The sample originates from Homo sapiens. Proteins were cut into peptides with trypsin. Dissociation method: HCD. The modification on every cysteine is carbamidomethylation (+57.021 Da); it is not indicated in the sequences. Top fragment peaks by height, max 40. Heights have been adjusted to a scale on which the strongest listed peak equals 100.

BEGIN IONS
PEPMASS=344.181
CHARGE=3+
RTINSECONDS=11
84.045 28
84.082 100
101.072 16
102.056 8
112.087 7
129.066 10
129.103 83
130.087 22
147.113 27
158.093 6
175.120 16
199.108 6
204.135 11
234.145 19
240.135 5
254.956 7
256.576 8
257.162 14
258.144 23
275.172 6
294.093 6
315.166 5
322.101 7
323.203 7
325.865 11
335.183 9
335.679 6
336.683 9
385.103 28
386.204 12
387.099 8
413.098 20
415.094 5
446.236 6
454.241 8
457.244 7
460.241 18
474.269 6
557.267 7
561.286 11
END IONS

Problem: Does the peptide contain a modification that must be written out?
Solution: None to report.

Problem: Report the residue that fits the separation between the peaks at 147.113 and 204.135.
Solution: The step is 57.022; glycine (G) has residue mass 57.021 and matches it.

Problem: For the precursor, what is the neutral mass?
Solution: By the relation M = (m/z − 1.00728) × 3, M is 1029.521 Da.

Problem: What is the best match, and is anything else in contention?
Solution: KAEGAQNQGK
Confidence: secure

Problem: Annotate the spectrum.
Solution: 84.082 [Imm-K-NH3], 129.103 [y(1)-H2O+], 84.045 [Imm-E-H2O], 147.113 [y(1)+], 130.087 [y(1)-NH3+], 101.072 [Imm-Q], 386.204 [b(4)+], 204.135 [y(2)+], 102.056 [Imm-E], 557.267 [y(5)-NH3+], 457.244 [b(5)+], 446.236 [y(4)+], 315.166 [y(3)-NH3+]

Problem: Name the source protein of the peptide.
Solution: Ribosome-binding protein 1 (RRBP1, Q9P2E9), residues 261 to 270.

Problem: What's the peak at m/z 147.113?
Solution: At m/z 147.113 the ion is y(1)+, which denotes the last residue (K), charge 1+.